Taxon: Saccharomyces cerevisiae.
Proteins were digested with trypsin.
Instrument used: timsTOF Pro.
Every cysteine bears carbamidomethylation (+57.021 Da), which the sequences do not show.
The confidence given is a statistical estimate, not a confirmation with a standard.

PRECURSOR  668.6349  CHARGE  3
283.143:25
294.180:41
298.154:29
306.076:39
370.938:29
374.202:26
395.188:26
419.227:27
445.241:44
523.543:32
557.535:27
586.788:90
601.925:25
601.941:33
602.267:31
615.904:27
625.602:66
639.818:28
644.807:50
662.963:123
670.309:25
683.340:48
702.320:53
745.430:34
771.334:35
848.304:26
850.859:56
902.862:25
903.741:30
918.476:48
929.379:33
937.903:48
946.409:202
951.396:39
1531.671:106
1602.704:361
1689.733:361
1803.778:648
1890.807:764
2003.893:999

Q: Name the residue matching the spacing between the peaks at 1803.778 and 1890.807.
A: The peaks are 87.029 apart, matching serine (S) with residue mass 87.032.

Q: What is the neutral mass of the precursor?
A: 2002.883 Da, i.e. (m/z − 1.00728) × 3.

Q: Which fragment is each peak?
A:
y_2 +FK: 294.180
y_5 +PEY: 683.340
y_9++: 586.788
y_12 +EDD: 1531.671
y_13 +A: 1602.704
y_14 +S: 1689.733
y_15 +N: 1803.778
y_16 +S: 1890.807
parent-NH3+++: 662.963
parent: 2003.893

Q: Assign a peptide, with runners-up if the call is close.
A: ISNSAEDDFGREPEYFK - firm, 99%

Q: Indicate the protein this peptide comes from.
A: Alpha-1,3-mannosyltransferase MNT3 (MNT3, P40549), residues 531 to 547.

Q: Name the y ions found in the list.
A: y2, y5, y9, y12, y13, y14, y15 and y16.

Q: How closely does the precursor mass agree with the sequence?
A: With a calculated m/z of 668.6376, the error comes to -4.0 ppm.